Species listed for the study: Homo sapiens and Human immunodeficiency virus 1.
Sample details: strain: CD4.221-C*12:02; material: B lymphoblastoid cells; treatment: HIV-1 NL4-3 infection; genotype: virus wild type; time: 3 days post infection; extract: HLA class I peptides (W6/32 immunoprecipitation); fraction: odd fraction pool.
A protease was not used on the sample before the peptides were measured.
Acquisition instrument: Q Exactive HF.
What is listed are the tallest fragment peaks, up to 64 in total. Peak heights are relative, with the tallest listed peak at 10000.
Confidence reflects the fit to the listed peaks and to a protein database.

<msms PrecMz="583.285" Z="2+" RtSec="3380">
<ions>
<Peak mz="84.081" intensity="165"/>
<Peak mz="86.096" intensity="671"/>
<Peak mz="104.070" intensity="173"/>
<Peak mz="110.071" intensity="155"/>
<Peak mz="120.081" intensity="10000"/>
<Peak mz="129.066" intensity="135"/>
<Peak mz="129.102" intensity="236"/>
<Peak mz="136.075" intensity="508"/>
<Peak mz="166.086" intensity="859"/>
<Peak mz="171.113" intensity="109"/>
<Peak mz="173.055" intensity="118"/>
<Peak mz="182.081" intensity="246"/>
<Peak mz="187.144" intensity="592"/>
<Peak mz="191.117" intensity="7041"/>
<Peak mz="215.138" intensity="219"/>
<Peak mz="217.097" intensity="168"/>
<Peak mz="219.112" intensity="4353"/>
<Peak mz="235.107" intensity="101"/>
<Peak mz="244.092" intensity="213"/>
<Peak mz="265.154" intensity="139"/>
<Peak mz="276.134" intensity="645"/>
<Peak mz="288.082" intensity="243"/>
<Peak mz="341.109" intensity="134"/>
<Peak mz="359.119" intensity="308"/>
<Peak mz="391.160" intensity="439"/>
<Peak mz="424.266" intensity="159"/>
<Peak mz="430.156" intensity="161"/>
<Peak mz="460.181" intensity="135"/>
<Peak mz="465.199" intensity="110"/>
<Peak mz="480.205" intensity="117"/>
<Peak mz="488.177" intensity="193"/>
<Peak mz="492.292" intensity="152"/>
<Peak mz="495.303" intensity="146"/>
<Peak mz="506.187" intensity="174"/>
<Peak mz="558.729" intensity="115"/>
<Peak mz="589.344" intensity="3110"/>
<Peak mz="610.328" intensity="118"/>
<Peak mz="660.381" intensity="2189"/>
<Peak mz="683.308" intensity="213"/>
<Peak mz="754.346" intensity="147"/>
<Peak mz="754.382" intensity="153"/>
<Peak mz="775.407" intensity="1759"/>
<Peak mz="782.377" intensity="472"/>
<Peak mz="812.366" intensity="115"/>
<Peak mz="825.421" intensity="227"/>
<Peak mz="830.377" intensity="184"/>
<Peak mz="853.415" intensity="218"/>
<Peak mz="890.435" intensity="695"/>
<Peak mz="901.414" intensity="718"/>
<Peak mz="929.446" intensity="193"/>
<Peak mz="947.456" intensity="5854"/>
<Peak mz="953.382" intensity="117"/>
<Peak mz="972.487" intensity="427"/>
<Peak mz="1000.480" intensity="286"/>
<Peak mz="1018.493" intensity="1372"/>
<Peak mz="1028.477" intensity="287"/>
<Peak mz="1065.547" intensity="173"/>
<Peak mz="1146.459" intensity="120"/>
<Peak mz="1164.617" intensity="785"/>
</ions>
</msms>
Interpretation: FAGDDAPRAVF (0.99)
Modified residues: none; Stretches of unproven order: none
Fragment assignments: 120.081 imm. F; 191.117 a2; 947.456 y9; 219.112 b2; 589.344 y5; 660.381 y6; 775.407 y7; 1018.493 y10; 166.086 y1; 901.414 b9; 890.435 y8; 276.134 b3; 391.160 b4; 972.487 a10; 359.119 AGDD internal; 1000.480 b10; 288.082 GDD internal; 244.092 AGD internal; 488.177 b5-H2O; 929.446 y9-H2O; 830.377 b8; 506.187 b5; 424.266 PRAV internal; 492.292 y4; 265.154 y2; 129.066 AG internal; 173.055 GD internal; 812.366 b8-H2O; 171.113 AV internal